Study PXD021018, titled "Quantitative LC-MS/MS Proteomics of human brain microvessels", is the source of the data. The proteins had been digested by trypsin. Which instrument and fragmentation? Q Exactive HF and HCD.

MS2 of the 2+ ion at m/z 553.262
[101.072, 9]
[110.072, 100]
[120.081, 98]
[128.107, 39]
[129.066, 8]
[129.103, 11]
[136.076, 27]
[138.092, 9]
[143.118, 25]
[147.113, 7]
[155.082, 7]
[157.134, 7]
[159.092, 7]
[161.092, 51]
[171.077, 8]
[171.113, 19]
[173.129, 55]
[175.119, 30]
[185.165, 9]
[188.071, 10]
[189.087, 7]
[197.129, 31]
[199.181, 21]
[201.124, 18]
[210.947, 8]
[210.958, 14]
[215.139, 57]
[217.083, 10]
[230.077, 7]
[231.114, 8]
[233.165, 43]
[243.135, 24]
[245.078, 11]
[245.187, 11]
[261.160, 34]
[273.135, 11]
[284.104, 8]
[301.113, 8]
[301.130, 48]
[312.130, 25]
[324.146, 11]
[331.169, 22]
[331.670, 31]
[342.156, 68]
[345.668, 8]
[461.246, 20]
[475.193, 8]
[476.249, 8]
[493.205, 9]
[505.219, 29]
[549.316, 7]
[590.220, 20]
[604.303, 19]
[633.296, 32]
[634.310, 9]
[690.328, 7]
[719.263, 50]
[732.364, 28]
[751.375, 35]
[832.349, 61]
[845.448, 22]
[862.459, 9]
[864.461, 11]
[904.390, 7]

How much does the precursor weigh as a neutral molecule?
1104.509 Da, obtained as 2 × (m/z − 1.00728).

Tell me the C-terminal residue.
Residue: alanine (A).

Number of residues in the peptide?
Number of residues: 10.

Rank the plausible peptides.
SSHYDELLAA
Match confidence: confident, 99%

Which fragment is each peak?
110.072  immonium H
832.349  b7
161.092  y2
719.263  b6
136.076  immonium Y
312.130  b3
590.220  b5
475.193  b4

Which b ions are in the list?
b3, b4, b5, b6 and b7.

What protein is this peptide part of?
Staphylococcal nuclease domain-containing protein 1 (SND1, Q7KZF4), residues 473 to 482.